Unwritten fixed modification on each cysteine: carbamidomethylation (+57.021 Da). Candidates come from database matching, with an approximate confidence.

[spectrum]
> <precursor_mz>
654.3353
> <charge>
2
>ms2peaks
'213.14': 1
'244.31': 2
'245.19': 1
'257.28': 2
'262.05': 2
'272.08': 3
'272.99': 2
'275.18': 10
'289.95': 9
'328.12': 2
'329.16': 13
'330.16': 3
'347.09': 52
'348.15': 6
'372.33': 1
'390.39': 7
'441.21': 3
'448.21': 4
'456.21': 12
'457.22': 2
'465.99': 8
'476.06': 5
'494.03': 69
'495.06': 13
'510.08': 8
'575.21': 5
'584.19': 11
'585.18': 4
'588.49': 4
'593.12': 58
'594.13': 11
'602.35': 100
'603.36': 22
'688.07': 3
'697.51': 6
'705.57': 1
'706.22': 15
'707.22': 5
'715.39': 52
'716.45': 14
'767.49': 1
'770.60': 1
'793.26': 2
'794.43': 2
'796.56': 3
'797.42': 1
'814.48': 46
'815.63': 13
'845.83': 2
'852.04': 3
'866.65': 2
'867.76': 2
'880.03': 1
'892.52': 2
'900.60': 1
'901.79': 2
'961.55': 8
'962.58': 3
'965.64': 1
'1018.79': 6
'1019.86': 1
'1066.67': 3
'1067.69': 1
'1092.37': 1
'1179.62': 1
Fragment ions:
y2 275.18
y3 390.39
y5 602.35
y6 715.39
y7 814.48
y8 961.55
b2 289.95
b3 347.09
b4 494.03
b5 593.12
b6 706.22
y2-H2O 257.28
y5-H2O 584.19
y6-H2O 697.51
y7-H2O 796.56
b2-H2O 272.08
b3-H2O 329.16
b4-H2O 476.06
b5-H2O 575.21
a2 262.05
b4 M+1 495.06
b5 M+1 594.13
y5 M+1 603.36
b6 M+1 707.22
y6 M+1 716.45
y7 M+1 815.63
y8 M+1 962.58
Putative peptide: (+27.99)-NFGFVIPDDKK (good)
Molecular formula: C61H90N14O18; Calculated monoisotopic mass: 1306.6558 Da; Organism: Bacillus subtilis; Precursor neutral mass: 1306.656 Da

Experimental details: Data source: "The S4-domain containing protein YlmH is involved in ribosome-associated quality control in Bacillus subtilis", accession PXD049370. The sample was obtained from Bacillus subtilis subsp. subtilis str. 168. Experimental condition: strain: 168; material: cells; medium: LB; extract: anti-FLAG affinity pull-down, in-gel tryptic digest. Enzyme used for proteolysis: trypsin. Spectrometer: Q Exactive Plus. Fragment tolerance: 0.5 m/z.